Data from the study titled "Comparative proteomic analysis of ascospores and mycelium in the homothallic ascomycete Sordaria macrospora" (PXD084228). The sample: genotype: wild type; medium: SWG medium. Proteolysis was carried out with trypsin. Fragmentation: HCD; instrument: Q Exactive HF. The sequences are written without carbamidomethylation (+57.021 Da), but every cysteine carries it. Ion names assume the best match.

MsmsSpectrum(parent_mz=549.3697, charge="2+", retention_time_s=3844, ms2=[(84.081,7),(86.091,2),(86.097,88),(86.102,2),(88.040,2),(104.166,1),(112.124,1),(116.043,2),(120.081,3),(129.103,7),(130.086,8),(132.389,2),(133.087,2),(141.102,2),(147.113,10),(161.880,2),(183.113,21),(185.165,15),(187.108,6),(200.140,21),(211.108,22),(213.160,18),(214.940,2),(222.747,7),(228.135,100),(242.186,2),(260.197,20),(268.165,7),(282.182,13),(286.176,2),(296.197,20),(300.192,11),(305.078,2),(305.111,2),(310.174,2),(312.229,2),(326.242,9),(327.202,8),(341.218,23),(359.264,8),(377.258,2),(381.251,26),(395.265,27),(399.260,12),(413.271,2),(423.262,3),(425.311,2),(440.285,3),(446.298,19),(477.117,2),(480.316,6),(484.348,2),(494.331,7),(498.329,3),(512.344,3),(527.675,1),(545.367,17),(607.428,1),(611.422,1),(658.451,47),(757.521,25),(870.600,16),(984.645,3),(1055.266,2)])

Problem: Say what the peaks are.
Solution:
- y_1+, 147.113
- y_2+, 260.197
- y_3+, 359.264
- y_4+, 446.298
- y_5+, 545.367
- y_6+, 658.451
- y_7+, 757.521
- y_8+, 870.600
- y_9+, 984.645
- b_2+, 228.135
- b_3+, 341.218
- b_4+, 440.285
- y_1-H2O+, 129.103
- y_1-NH3+, 130.086
- y_2-H2O+, 242.186
- b_2-NH3+, 211.108
- b_4-NH3+, 423.262
- a_2+, 200.140
- int LV-CO, 185.165
- int VS, 187.108
- int LV, 213.160
- int VSV-H2O, 268.165
- int LVS-H2O, 282.182
- int VSV, 286.176
- int LVS, 300.192
- int VLV, 312.229
- int LVL, 326.242
- int NLV, 327.202
- int VLVS, 399.260
- int LVLV, 425.311
- K-NH3 immonium, 84.081
- L/I immonium, 86.097

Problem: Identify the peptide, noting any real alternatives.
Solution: LNLVLVSVLK
ID confidence: 0.99

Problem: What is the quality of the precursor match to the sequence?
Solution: Theoretical m/z = 549.3683, thus error = +2.6 ppm.

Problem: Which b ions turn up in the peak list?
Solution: b2, b3 and b4.